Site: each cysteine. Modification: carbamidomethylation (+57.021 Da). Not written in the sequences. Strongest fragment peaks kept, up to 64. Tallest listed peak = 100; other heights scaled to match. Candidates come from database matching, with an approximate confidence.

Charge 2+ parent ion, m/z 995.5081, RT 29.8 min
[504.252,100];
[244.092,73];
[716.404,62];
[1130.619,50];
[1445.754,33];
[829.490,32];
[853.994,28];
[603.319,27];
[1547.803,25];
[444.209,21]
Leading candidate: DAGLSTSDISDVILVGGQSR
Confidence: 0.90
Calculated mass: 1989.0015 Da
Intensity explained: 88%
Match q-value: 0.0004
Measured neutral mass: 1989.002 Da
Order not shown by the fragments: D1-G3, L4-S5, S7-I9, S10-V12, G16-R20
Fragment matches: b3 244.092, b5 444.209, y5 504.252, y6 603.319, y7 716.404, y8 829.490, y11 1130.619, y14 1445.754

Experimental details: The protein sample was treated with trypsin for digestion. Instrument: Orbitrap Astral.